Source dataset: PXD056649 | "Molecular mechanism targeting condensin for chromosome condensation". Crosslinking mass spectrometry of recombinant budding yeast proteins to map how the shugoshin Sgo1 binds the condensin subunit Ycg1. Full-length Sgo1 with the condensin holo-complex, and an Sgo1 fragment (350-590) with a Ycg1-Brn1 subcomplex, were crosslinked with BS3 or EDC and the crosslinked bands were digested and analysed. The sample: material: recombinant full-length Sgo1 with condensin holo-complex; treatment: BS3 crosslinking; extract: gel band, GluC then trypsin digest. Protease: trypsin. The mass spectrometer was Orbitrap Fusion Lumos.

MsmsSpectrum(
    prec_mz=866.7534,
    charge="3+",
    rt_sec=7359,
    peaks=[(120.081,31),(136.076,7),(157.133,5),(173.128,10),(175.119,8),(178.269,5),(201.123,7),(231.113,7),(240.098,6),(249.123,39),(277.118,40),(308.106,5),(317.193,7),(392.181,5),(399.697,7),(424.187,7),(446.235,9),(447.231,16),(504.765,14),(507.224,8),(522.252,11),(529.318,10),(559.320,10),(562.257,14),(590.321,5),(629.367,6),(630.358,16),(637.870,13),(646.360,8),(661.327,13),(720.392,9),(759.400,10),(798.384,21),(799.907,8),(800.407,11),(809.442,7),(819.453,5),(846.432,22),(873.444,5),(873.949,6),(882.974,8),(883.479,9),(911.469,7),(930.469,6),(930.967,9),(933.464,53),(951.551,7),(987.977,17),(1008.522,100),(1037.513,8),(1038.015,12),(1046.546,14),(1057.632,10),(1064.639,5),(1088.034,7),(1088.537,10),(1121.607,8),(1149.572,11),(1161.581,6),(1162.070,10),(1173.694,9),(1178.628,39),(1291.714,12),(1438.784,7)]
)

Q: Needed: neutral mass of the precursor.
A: Take the m/z, subtract 1.00728, multiply what remains by 3, and you get 2597.238 Da.

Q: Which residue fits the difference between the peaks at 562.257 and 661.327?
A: The residue matching the gap of 99.070 is valine (V), residue mass 99.068.

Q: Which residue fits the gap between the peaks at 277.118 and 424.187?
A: The peaks are 147.069 apart, matching phenylalanine (F) with residue mass 147.068.

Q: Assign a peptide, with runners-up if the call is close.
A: FEFTVDNFC(cam)FLGLPIHVDSQGR
Reliability: confident

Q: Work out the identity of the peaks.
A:
1008.52 → y9
277.12 → b2
249.12 → a2
1178.63 → y11
120.08 → imm(F)
798.38 → y7
987.98 → y17++
447.23 → y4
504.77 → y9++
562.26 → y5
661.33 → y6
1291.71 → y12
1038.02 → y18++ 13C
800.41 → y14++ 13C
1088.54 → y19++ 13C
173.13 → internal TV-CO
930.97 → y16++ 13C
1121.61 → y10
507.22 → b4-H2O
799.91 → y14++
1037.51 → y18++
646.36 → y12++
175.12 → y1
399.70 → y7++
201.12 → internal TV
424.19 → b3
1438.78 → y13
1088.03 → y19++
911.47 → y8
873.95 → y15++ 13C
930.47 → y16++
1161.58 → y20++
308.11 → internal FC(cam)
873.44 → y15++

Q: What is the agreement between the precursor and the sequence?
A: The theoretical m/z is 866.7530, which gives an error of +0.4 ppm.